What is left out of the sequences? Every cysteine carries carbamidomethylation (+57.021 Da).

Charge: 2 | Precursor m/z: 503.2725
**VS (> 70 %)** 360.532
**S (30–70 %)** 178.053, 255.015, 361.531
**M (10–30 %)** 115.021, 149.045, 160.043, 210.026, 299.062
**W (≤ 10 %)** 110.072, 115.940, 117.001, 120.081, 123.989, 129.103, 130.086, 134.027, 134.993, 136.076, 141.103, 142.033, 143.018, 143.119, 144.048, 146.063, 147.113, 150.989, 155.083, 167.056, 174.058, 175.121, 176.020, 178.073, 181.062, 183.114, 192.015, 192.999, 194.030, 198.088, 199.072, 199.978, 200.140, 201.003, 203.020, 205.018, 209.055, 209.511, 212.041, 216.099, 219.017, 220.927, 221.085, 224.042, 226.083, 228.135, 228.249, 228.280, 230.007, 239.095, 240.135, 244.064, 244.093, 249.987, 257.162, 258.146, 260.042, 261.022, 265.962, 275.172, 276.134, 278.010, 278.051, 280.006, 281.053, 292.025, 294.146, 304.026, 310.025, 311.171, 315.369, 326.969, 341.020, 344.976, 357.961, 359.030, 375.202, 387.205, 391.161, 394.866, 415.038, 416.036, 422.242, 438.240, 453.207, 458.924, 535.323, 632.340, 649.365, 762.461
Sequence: ENINLFQK
ID confidence: probable
Modifications: none; Precursor error: +1.3 ppm; Share of listed intensity explained: 13%; Backbone bonds with an ion: 6 of 7; Order not shown by the fragments: E1-N2
Assignments:
  129.103 y1-H2O
  649.365 y5
  147.113 y1
  120.081 imm(F)
  258.146 y2-NH3
  422.242 y3
  130.086 y1-NH3
  226.083 b2-H2O
  244.093 b2
  275.172 y2
  535.323 y4
  216.099 a2
  762.461 y6
  632.340 y5-NH3
  257.162 y2-H2O
  453.207 b4-H2O

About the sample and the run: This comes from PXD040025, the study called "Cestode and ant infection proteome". Taxon: Temnothorax nylanderi. The study asks how the cestode Anomotaenia brevis changes its ant intermediate host Temnothorax nylanderi, which lives longer and changes behaviour and colour when infected. Haemolymph proteomes of infected ants and uninfected ants were compared to find parasite-secreted proteins and shifts in host proteins. Enzyme used for proteolysis: trypsin. Spectra were acquired by HCD fragmentation; the instrument was Q Exactive HF.